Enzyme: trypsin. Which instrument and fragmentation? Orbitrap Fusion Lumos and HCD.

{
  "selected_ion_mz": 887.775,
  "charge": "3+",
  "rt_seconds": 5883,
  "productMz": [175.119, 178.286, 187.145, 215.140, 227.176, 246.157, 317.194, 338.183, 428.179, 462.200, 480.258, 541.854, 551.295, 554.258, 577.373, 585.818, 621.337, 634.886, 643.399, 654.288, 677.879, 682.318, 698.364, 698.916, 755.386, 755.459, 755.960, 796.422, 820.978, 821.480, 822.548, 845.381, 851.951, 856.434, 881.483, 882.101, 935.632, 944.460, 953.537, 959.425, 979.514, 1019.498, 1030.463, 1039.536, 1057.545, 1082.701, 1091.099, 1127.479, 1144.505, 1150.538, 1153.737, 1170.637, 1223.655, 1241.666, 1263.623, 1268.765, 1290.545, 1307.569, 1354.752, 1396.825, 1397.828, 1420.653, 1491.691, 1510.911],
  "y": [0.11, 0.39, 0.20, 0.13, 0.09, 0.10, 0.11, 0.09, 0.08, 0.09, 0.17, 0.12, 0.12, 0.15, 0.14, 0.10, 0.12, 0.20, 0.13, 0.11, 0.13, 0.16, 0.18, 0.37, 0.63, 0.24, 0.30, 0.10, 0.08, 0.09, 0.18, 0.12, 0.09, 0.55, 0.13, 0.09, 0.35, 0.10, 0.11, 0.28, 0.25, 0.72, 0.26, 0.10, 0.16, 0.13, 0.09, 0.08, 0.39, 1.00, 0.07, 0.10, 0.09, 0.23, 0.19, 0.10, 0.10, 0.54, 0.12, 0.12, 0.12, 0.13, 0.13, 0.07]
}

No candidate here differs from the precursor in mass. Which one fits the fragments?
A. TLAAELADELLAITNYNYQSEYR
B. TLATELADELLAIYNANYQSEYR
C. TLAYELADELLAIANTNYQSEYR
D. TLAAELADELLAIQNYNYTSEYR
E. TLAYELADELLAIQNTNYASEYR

Candidate B. Matching the b and y ions to the spectrum gives 7 for A, 18 for B, 7 for C, 4 for D and 4 for E.

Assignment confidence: confident
Peak labels:
175.119 → y1+
187.145 → a2+
215.140 → b2+
338.183 → y2+
554.258 → y4+
654.288 → y10++
682.318 → y5+
845.381 → y6+
882.101 → parent-NH3+++
944.460 → b9+
959.425 → y7+
1030.463 → y8+
1039.536 → b10-H2O+
1057.545 → b10+
1127.479 → y9-NH3+
1144.505 → y9+
1170.637 → b11+
1223.655 → b12-H2O+
1241.666 → b12+
1290.545 → y10-NH3+
1307.569 → y10+
1354.752 → b13+
1420.653 → y11+
1491.691 → y12+
Likely co-fragmented peptide: ILGLKPTVIFADQIMYTGFAYAAR (3+, m/z 887.15): b2+ 227.176, y2+ 246.157, y3+ 317.194, y4+ 480.258, y5+ 551.295, y6+ 698.364, y7+ 755.386, b8+ 822.548, y8+ 856.434, b9+ 935.632, y9+ 1019.498, b10+ 1082.701, y10+ 1150.538, b11+ 1153.737, y11+ 1263.623, b12+ 1268.765, b13+ 1396.825